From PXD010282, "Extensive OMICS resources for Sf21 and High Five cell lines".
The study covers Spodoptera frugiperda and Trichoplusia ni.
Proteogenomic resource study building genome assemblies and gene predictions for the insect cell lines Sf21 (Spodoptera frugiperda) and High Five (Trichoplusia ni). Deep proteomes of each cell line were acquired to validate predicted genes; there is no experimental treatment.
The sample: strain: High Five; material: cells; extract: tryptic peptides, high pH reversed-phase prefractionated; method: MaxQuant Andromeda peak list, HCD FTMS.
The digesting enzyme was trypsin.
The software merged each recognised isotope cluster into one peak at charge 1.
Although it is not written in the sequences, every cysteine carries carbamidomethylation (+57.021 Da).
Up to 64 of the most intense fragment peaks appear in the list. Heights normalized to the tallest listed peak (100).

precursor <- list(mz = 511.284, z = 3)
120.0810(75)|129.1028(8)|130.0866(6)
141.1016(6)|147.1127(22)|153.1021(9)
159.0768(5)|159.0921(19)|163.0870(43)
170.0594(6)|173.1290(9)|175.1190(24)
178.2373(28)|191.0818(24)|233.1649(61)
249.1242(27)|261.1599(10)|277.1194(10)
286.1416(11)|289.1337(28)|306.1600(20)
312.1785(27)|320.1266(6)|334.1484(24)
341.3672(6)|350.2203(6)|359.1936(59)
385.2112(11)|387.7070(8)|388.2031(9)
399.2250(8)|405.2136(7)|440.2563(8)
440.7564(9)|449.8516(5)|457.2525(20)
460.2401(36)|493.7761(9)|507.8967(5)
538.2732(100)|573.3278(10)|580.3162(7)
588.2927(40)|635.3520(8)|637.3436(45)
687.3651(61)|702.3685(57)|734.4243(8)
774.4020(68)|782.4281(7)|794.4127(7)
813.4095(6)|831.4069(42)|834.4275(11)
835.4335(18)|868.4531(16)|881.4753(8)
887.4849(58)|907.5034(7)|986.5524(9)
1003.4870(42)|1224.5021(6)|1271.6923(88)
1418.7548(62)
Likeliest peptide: IFADVVLHVPEHR 0.99
Chemical formula: C71H110N20O18; Calculated mass: 1530.8307 Da; Intensity explained: 45%; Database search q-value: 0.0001; Organism: Trichoplusia ni; Precursor neutral mass: 1530.830 Da; Residues the ladder does not order: A3-V5, P10-E11
Peaks accounted for:
120.0810(75) imm. F|129.1028(8) ?|130.0866(6) ?
141.1016(6) ?|147.1127(22) ?|153.1021(9) ?
159.0768(5) ?|159.0921(19) ?|163.0870(43) ?
170.0594(6) ?|173.1290(9) ?|175.1190(24) y1
178.2373(28) ?|191.0818(24) ?|233.1649(61) a2
249.1242(27) ?|261.1599(10) b2|277.1194(10) ?
286.1416(11) internal-ADV|289.1337(28) ?|306.1600(20) ?
312.1785(27) y2|320.1266(6) ?|334.1484(24) ?
341.3672(6) ?|350.2203(6) internal-VLH|359.1936(59) ?
385.2112(11) internal-ADVV|387.7070(8) y6²⁺|388.2031(9) ?
399.2250(8) ?|405.2136(7) ?|440.2563(8) ?
440.7564(9) ?|449.8516(5) ?|457.2525(20) ?
460.2401(36) ?|493.7761(9) y8²⁺|507.8967(5) ?
538.2732(100) y4|573.3278(10) ?|580.3162(7) ?
588.2927(40) ?|635.3520(8) ?|637.3436(45) y5
687.3651(61) ?|702.3685(57) ?|734.4243(8) ?
774.4020(68) y6|782.4281(7) ?|794.4127(7) ?
813.4095(6) ?|831.4069(42) ?|834.4275(11) ?
835.4335(18) ?|868.4531(16) ?|881.4753(8) ?
887.4849(58) y7|907.5034(7) ?|986.5524(9) y8
1003.4870(42) ?|1224.5021(6) ?|1271.6923(88) y11
1418.7548(62) y12